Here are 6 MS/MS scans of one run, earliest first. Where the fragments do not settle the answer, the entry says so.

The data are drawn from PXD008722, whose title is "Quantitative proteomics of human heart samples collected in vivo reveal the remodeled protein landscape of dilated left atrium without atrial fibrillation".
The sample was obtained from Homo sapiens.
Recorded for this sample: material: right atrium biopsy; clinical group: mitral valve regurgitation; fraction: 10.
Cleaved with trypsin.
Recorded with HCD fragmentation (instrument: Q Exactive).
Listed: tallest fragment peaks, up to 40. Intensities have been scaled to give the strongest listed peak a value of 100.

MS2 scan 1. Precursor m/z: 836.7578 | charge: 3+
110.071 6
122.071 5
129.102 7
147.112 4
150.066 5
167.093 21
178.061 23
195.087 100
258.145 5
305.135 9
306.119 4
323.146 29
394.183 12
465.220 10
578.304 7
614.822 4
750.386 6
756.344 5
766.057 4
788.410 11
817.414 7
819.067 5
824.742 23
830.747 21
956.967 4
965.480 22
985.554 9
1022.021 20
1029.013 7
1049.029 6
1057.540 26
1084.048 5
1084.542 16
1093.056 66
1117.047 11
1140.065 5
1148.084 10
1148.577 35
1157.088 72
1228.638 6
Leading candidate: GHQAALGLMERDQDRGQQLQQK via the M+1 peak
Conf.: highly likely, 90%
Modifications: none
Chemical formula: C102H171N37O35S
Theoretical neutral mass: 2506.2459 Da
Ions assigned:
mz,ion
195.09,b2
1157.09,y20++
1093.06,y19++
1148.58,y20-NH3++
323.15,b3
1057.54,y18++
965.48,y16++
167.09,a2
830.75,precursor-NH3+++
1022.02,y17++
1084.54,y19-NH3++
394.18,b4
1117.05,b20++
1148.08,y20-H2O++
465.22,b5
305.14,b3-H2O
985.55,y8
817.41,y21+++
578.30,b6
129.10,y1-H2O
110.07,H immonium
1228.64,y10
750.39,y12++
1049.03,y18-NH3++
1084.05,y19-H2O++
258.15,y2-NH3
956.97,y16-NH3++
614.82,y10++
306.12,b3-NH3
147.11,y1

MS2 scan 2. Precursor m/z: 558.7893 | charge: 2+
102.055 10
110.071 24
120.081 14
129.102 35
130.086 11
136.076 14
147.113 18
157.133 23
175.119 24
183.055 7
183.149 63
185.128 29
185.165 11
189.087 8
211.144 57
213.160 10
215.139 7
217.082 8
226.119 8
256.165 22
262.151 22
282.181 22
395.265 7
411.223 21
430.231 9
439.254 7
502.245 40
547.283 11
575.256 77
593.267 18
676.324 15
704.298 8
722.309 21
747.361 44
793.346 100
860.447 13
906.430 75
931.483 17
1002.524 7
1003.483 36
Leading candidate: IPLAEW(ox)ESR
Conf.: more likely than not, 75%
Also possible: none of these, less likely, 25%
Ions assigned:
mz,ion
793.35,y6
575.26,y4-H2O
906.43,y7
183.15,a2
211.14,b2
502.25,y8++
1003.48,y8
185.13,internal-LA
175.12,y1
157.13,internal-LA-CO
262.15,y2
282.18,internal-PLA
411.22,internal-PLAE
722.31,y5
593.27,y4
102.06,E immonium
189.09,internal-ES-CO
704.30,y5-H2O
217.08,internal-ES
395.27,b4

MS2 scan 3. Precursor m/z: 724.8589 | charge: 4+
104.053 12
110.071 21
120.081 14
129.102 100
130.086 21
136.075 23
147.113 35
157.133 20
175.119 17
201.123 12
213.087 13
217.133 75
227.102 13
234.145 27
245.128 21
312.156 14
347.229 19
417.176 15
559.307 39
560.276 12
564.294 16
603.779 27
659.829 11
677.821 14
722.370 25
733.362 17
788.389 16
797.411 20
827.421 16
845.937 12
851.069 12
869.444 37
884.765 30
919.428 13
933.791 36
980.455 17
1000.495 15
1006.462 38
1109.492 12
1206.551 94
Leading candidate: PFGN(deam)THNKFKLNYKPEEEYPDLSK
Conf.: more likely than not, 75%
Also possible: PFGNTHN(deam)KFKLNYKPEEEYPDLSK, less likely, 15%
These differ only in where the modification sits.
Ions assigned (first sequence):
mz,ion
129.10,y1-H2O
1206.55,y10
217.13,a2
559.31,y5
933.79,y23+++
147.11,y1
884.77,y22+++
234.15,y2
603.78,y10++
722.37,y6
136.08,Y immonium
110.07,H immonium
130.09,y1-NH3
245.13,b2
347.23,y3
980.46,y8
564.29,b14+++
827.42,y20+++
417.18,b4
1000.50,y16++
120.08,F immonium
227.10,internal-PE
213.09,internal-PD
845.94,b14++
201.12,internal-LS
1109.49,y9

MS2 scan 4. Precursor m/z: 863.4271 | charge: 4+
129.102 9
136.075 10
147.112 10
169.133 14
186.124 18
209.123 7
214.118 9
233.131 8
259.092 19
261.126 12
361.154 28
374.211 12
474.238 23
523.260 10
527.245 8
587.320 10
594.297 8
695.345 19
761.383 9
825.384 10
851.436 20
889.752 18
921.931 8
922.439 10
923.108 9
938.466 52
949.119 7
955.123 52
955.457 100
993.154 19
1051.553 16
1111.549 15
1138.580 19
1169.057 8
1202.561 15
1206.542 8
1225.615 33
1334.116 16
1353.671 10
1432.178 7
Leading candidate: NVM(ox)LLPVGSADDGAHSQNEKLNRYNYIEGTK via the M+1 peak
Conf.: highly likely, 90%
Modifications: oxidation on M3
Chemical formula: C147H233N43O51S
Theoretical neutral mass: 3448.6681 Da
Ions assigned:
mz,ion
955.46,y26+++ 13C
955.12,y26+++
361.15,b3
474.24,b4
889.75,y24+++
186.12,a2
1334.12,y24++
1111.55,y19++
374.21,internal-M(ox)LL
1353.67,y11-NH3
147.11,y1
136.08,Y immonium
587.32,b5
214.12,b2
129.10,y1-H2O
1169.06,y20++
527.25,internal-PVGSAD
1432.18,y26++

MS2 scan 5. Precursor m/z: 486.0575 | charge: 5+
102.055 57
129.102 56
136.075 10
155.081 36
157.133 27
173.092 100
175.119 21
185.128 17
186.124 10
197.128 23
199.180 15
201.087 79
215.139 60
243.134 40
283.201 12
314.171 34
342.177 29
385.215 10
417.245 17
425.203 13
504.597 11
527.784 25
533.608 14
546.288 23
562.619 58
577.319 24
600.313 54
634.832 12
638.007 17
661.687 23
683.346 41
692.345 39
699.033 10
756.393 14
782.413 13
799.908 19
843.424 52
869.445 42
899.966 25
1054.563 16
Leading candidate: AELEALLSSKDDVGKSVHELER via the M+1 peak
Conf.: almost certain, 99%
Modifications: none
Chemical formula: C103H173N29O38
Theoretical neutral mass: 2424.2496 Da
Ions assigned:
mz,ion
173.09,a2
201.09,b2
215.14,internal-EL-CO
562.62,y15+++
102.06,E immonium
600.31,y16+++
843.42,y15++
869.45,y7
683.35,y5
243.13,internal-EL
692.35,y12++
314.17,b3
342.18,y5++
157.13,internal-AL-CO
899.97,y16++
527.78,y9++
577.32,y10++
661.69,y18+++
546.29,y4
175.12,y1
799.91,y14++
185.13,internal-AL
417.25,y3
638.01,y17+++
1054.56,y9
533.61,y14+++
756.39,y13++
782.41,y6
425.20,b4-H2O
634.83,y11++
504.60,y13+++
385.22,y10+++
186.12,internal-GK

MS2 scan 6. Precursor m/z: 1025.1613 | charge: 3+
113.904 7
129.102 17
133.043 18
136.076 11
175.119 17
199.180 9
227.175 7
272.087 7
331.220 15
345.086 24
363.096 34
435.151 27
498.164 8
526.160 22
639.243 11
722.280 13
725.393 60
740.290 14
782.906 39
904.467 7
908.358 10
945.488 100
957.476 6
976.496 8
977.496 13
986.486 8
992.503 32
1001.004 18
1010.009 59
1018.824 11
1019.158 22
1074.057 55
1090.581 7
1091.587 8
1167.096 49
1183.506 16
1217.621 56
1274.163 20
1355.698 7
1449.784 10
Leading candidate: DSC(cam)YLTWKEPLDDGGSVITNYVVERR via the M+1 peak
Conf.: highly likely, 90%
Modifications: carbamidomethylation on C3
Chemical formula: C134H206N36O45S
Theoretical neutral mass: 3071.4658 Da
Ions assigned:
mz,ion
945.49,y17++
725.39,y13++
1010.01,y18++
1217.62,y21++
1074.06,y19++
1167.10,y20++
782.91,y14++
363.10,b3
345.09,b3-H2O
1019.16,precursor-NH3+++
526.16,b4
1274.16,y22++
1001.00,y18-H2O++
133.04,C(cam) immonium
175.12,y1
1183.51,b9
331.22,y2
740.29,b6
722.28,b6-H2O
639.24,b5
136.08,Y immonium
1018.82,precursor-H2O+++
908.36,b7-H2O
1449.78,y13
986.49,y25+++
498.16,a4
1355.70,y23++
957.48,y24+++